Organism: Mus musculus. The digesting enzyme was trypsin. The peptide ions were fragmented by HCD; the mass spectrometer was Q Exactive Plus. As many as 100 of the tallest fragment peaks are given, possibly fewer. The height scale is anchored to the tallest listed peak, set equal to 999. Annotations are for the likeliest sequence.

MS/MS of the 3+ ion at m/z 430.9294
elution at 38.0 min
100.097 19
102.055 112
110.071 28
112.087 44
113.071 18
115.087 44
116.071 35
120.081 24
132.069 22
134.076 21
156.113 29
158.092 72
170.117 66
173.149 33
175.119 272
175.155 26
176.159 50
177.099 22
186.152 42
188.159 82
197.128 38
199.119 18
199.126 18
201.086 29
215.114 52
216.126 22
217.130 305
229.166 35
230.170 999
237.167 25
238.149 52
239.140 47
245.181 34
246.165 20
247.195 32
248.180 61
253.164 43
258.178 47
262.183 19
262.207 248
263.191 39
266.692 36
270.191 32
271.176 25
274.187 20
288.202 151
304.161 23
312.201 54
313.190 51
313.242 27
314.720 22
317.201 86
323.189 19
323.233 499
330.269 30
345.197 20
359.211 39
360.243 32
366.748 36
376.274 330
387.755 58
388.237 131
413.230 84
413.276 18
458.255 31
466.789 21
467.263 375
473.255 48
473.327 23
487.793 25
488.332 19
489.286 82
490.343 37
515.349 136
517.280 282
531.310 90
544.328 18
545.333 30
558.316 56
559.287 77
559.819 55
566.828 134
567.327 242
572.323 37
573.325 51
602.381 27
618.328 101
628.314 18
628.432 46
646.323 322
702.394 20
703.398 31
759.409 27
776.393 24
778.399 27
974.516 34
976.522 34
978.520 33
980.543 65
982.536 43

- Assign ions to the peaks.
  376.274 = y(1) | 266.692 = y(2)^2 | 323.233 = y(3)^2 | 387.755 = y(4)^2 | 487.793 = y(6)^2 | 317.201 = b(1) | 388.237 = b(2) | 517.280 = b(3) | 646.323 = b(4) | 759.409 = b(5) | 458.255 = b(6)^2 | 515.349 = y(2)-NH3 | 258.178 = y(2)-NH3^2 | 628.432 = y(3)-NH3 | 314.720 = y(3)-NH3^2 | 628.314 = b(4)-H2O | 360.243 = a(2) | 489.286 = a(3) | 618.328 = a(4) | 102.055 = E immonium | 112.087 = R-NH3 immonium | 230.170 = whole tag

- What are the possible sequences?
  (tmt)-SAEEIRK(tmt) 0.98

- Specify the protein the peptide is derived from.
  snRNA-activating protein complex subunit 4 (Snapc4, Q8BP86), residues 276 to 282; number of other genes with the same peptide: 1.